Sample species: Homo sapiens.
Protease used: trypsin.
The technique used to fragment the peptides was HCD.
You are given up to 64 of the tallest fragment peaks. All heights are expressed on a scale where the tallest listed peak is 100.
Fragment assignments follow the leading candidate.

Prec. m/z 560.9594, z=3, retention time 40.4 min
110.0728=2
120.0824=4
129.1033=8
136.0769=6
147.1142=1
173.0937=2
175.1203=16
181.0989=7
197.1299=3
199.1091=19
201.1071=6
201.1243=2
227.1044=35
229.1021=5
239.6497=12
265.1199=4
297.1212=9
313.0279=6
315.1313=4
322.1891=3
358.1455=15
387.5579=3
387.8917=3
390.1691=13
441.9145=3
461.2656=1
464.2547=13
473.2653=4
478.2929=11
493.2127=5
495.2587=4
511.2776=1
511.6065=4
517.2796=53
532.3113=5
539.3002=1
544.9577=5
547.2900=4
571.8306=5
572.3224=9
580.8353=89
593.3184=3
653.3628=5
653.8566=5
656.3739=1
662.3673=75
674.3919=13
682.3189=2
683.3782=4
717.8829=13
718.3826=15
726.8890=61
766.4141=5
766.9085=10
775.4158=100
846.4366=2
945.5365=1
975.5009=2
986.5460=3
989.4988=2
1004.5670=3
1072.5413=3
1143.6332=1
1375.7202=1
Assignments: 175.1203 [y1 +R] | 478.2929 [y3 +FR] | 239.6497 [y3²⁺] | 593.3184 [y4 +D] | 532.3113 [y8²⁺] | 580.8353 [y9²⁺ +P] | 662.3673 [y10²⁺ +Y] | 441.9145 [y10³⁺] | 726.8890 [y11²⁺ +E] | 775.4158 [y12²⁺ +P] | 517.2796 [y12³⁺] | 229.1021 [b2 +MP] | 358.1455 [b3 +E] | 461.2656 [y3-NH3] | 945.5365 [y7-NH3] | 1143.6332 [y9-NH3] | 571.8306 [y9-H2O²⁺] | 572.3224 [y9-NH3²⁺] | 653.3628 [y10-H2O²⁺] | 653.8566 [y10-NH3²⁺] | 717.8829 [y11-H2O²⁺] | 718.3826 [y11-NH3²⁺] | 766.4141 [y12-H2O²⁺] | 766.9085 [y12-NH3²⁺] | 201.1071 [a2] | 181.0989 [int PT-H2O] | 199.1091 [int PT] | 227.1044 [int PE] | 390.1691 [int PEY] | 683.3782 [int PTLQKD] | 120.0824 [immonium F] | 136.0769 [immonium Y]
Peptide call: MPEYPTLQKDFRR, probability 99%
Elemental formula: C75H117N21O21S
Theoretical neutral mass: 1679.8454 Da
Cleavages seen: 8 of 12
Protein: Cyclin-dependent kinase 19 (CDK19, Q9BWU1)
Location: 273-285
Species: Homo sapiens
Observed mass: 1679.856 Da
Order not shown by the fragments: T6-K9, F11-R12